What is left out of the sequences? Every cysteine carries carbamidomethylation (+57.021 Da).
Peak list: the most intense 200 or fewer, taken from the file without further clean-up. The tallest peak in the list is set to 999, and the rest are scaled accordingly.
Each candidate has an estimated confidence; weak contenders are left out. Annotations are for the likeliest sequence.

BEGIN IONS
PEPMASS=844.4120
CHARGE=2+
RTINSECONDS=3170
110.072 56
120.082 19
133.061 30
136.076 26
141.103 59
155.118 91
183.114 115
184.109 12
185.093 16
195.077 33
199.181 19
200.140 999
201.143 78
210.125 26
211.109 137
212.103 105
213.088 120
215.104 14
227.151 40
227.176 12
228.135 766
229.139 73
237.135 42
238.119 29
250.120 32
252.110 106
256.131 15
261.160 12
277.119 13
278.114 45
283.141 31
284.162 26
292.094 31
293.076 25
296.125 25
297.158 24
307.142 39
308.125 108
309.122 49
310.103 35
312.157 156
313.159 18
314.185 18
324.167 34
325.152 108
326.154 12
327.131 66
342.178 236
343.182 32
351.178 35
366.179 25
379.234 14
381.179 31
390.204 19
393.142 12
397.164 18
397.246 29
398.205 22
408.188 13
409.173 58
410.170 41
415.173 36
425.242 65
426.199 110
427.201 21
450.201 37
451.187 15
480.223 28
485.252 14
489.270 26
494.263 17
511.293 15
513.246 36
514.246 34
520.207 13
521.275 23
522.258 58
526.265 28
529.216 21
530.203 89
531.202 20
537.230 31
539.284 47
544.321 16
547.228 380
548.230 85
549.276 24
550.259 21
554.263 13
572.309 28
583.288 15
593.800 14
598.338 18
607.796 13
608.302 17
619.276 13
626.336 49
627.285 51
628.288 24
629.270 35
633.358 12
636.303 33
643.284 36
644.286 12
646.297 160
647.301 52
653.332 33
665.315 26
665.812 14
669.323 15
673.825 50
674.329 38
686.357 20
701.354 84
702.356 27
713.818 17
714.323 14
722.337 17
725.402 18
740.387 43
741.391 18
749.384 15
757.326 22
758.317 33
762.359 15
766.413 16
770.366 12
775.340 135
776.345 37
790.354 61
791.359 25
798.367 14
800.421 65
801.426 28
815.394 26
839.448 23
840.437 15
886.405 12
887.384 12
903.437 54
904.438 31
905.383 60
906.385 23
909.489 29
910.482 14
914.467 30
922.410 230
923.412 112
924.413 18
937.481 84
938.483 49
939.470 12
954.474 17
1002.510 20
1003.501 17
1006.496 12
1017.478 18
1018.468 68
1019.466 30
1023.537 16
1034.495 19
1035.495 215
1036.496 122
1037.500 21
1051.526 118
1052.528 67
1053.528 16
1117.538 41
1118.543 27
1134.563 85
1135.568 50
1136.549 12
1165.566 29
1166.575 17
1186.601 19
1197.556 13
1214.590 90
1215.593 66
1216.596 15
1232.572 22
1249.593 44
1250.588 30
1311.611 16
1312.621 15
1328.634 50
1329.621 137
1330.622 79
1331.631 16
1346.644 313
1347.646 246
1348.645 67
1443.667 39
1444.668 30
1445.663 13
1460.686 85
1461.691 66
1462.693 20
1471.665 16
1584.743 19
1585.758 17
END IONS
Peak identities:
133.061  y1
296.125  y2
410.170  y3
547.228  y4
646.297  y5
775.340  y6
922.410  y7
1035.495  y8
1134.563  y9
1249.593  y10
1346.644  y11
673.825  y11^2+
1460.686  y12
228.135  b2
342.178  b3
554.263  b5
653.332  b6
766.413  b7
278.114  y2-H2O
393.142  y3-NH3
529.216  y4-H2O
530.203  y4-NH3
629.270  y5-NH3
757.326  y6-H2O
758.317  y6-NH3
905.383  y7-NH3
1017.478  y8-H2O
1018.468  y8-NH3
1117.538  y9-NH3
1232.572  y10-NH3
1328.634  y11-H2O
1329.621  y11-NH3
665.315  y11-NH3^2+
1443.667  y12-NH3
722.337  y12-NH3^2+
210.125  b2-H2O
211.109  b2-NH3
324.167  b3-H2O
325.152  b3-NH3
537.230  b5-NH3
636.303  b6-NH3
749.384  b7-NH3
200.140  a2
314.185  a3
526.265  a5
184.109  int. NP-CO
185.093  int. PD-CO
212.103  int. NP
213.088  int. PD
215.104  int. DV
237.135  int. VH
252.110  int. HN
261.160  int. LF
277.119  int. FE
312.157  int. PDV
327.131  int. NPD
351.178  int. VHN
366.179  int. EVH
390.204  int. LFE
415.173  int. HNY
425.242  int. PDVL
426.199  int. NPDV
480.223  int. EVHN
489.270  int. VLFE
513.246  int. FEVH
514.246  int. VHNY
572.309  int. PDVLF
701.354  int. PDVLFE
110.072  H immonium
120.082  F immonium
136.076  Y immonium
201.143  a2 isotope
229.139  b2 isotope
313.159  int. PDV isotope
326.154  b3-NH3 isotope
343.182  b3 isotope
427.201  int. NPDV isotope
531.202  y4-NH3 isotope
548.230  y4 isotope
647.301  y5 isotope
665.812  y11-NH3^2+ isotope
674.329  y11^2+ isotope
702.356  int. PDVLFE isotope
776.345  y6 isotope
906.385  y7-NH3 isotope
923.412  y7 isotope
924.413  y7 2nd isotope
1019.466  y8-NH3 isotope
1036.496  y8 isotope
1037.500  y8 2nd isotope
1118.543  y9-NH3 isotope
1135.568  y9 isotope
1250.588  y10 isotope
1330.622  y11-NH3 isotope
1331.631  y11-NH3 2nd isotope
1347.646  y11 isotope
1348.645  y11 2nd isotope
1444.668  y12-NH3 isotope
1445.663  y12-NH3 2nd isotope
1461.691  y12 isotope
1462.693  y12 2nd isotope
What it could be:
1. NINPDVLFEVHNYN, very strong, 99%
Formula: C76H110N20O24
Calculated mass: 1686.8002 Da
Error: +5.5 ppm
Share of listed intensity explained: 72%
Taxon: Homo sapiens
Neutral mass: 1686.809 Da

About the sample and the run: The sample analysed here came from Homo sapiens. Precursors were fragmented using HCD.